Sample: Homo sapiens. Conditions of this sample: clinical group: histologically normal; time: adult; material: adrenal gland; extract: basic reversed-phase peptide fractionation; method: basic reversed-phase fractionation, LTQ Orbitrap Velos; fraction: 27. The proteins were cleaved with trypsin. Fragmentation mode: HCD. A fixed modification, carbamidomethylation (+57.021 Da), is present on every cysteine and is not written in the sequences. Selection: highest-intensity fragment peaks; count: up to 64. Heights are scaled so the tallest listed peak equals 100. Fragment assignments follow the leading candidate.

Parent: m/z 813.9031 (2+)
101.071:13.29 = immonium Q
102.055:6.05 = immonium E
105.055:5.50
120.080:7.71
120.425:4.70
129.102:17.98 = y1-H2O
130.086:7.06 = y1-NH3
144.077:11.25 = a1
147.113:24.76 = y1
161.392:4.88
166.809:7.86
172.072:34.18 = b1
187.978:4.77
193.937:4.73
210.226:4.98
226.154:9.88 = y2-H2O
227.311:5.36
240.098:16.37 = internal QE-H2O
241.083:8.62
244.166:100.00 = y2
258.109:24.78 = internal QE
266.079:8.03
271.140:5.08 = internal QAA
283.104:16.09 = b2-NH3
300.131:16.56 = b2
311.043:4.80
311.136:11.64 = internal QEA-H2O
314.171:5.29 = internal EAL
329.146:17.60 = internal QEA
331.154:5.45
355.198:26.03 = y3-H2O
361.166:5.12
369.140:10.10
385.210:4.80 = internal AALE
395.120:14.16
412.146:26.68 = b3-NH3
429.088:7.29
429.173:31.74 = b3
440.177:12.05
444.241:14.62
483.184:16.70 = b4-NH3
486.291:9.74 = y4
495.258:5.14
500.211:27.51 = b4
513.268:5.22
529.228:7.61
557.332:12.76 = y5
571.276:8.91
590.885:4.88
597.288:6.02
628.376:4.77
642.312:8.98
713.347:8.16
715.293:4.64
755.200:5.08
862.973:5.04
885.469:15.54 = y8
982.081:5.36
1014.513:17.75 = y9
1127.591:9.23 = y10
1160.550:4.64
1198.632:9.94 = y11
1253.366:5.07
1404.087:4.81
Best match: (+43.01)-QQEALEEQAALEPK
Assignment confidence: confident
Elemental formula: C68H111N19O27
Calculated mass: 1625.7897 Da
Precursor error: +1.2 ppm
Explained intensity: 70%
Species: Homo sapiens